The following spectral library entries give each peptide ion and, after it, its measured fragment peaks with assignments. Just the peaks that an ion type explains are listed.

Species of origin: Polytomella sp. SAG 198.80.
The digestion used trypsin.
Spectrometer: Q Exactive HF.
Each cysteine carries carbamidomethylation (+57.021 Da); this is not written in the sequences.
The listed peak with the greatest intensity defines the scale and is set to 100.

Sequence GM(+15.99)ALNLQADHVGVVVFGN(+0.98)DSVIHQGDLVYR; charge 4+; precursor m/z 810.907
[120.081,3] <F immonium>
[205.064,8] <b2>
[276.101,9] <b3>
[419.192,3] <VFGN(+0.98) internal>
[494.254,17] <y8²⁺>
[550.335,15] <y4>
[550.794,3] <y9²⁺>
[599.286,3] <b6-NH3>
[643.844,14] <y11²⁺>
[701.357,14] <y12²⁺>
[722.381,33] <y6>
[758.873,9] <y13²⁺>
[778.383,12] <y14-H2O²⁺>
[787.386,29] <y14²⁺>
[833.414,12] <y7-NH3>
[850.438,50] <y7>
[860.916,47] <y15²⁺>
[910.449,22] <y16²⁺>
[913.473,4] <y25³⁺>
[951.480,14] <y26³⁺>
[959.982,11] <y17²⁺>
[987.497,100] <y8>
[1038.030,22] <y19²⁺>
[1100.575,54] <y9>
[1286.677,24] <y11>
[1401.709,19] <y12>
[1573.759,53] <y14>
[1720.819,31] <y15>
Confidence: 99%

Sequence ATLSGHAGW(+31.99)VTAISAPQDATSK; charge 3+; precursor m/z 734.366
[129.102,7] <y1-H2O>
[234.145,18] <y2>
[373.686,8] <y7²⁺>
[406.230,7] <y4>
[521.258,8] <y5>
[548.264,5] <b11-H2O²⁺>
[638.325,6] <b7>
[695.359,11] <b8>
[746.368,100] <y7>
[817.395,27] <y8>
[885.417,9] <a9>
[904.432,60] <y9>
[913.409,48] <b9>
[1012.488,24] <b10>
[1095.518,43] <b11-H2O>
[1184.553,41] <b12>
Confidence: 90%

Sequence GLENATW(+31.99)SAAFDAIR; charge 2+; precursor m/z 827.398
[143.117,4] <a2>
[171.112,4] <b2>
[175.119,7] <y1>
[230.113,4] <SAA internal>
[359.239,10] <y3>
[474.265,4] <y4>
[621.335,9] <y5>
[692.372,22] <y6>
[763.409,26] <y7>
[850.438,43] <y8>
[1051.488,38] <y9-NH3>
[1068.516,45] <y9>
[1169.552,100] <y10>
[1222.571,24] <y11-H2O>
[1240.593,45] <y11>
[1354.626,36] <y12>
Confidence: 90%

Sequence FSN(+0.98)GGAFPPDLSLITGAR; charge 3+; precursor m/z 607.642
[120.081,16] <F immonium>
[173.128,3] <LS-CO internal>
[175.119,8] <y1>
[197.128,6] <IT-H2O internal>
[201.123,5] <LS internal>
[207.113,4] <a2>
[213.087,7] <PD internal>
[215.138,3] <IT internal>
[230.077,5] <N(+0.98)GG internal>
[235.107,4] <b2>
[286.146,3] <y3-NH3>
[301.116,3] <N(+0.98)GGA internal>
[303.177,6] <y3>
[310.138,15] <PPD internal>
[404.224,39] <y4>
[413.198,6] <PDLS internal>
[423.224,5] <PPDL internal>
[507.217,7] <a6>
[517.204,10] <b6-H2O>
[517.307,58] <y5>
[535.212,8] <b6>
[570.320,22] <y11²⁺>
[630.388,28] <y6>
[664.269,32] <b7-H2O>
[682.279,22] <b7>
[717.423,90] <y7>
[830.511,30] <y8>
[945.531,52] <y9>
[1042.575,100] <y10>
[1139.631,23] <y11>
Confidence: 95%

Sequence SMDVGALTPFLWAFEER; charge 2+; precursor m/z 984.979
[175.119,1] <y1>
[219.080,1] <b2>
[304.163,2] <y2>
[334.105,5] <b3>
[383.228,1] <ALTP internal>
[518.274,2] <FLWA internal>
[543.221,2] <b6-H2O>
[634.283,3] <y5-NH3>
[950.467,5] <y7>
[1194.594,100] <y9>
[1295.632,39] <y10>
[1408.707,13] <y11>
[1536.759,38] <b14>
Confidence: 99%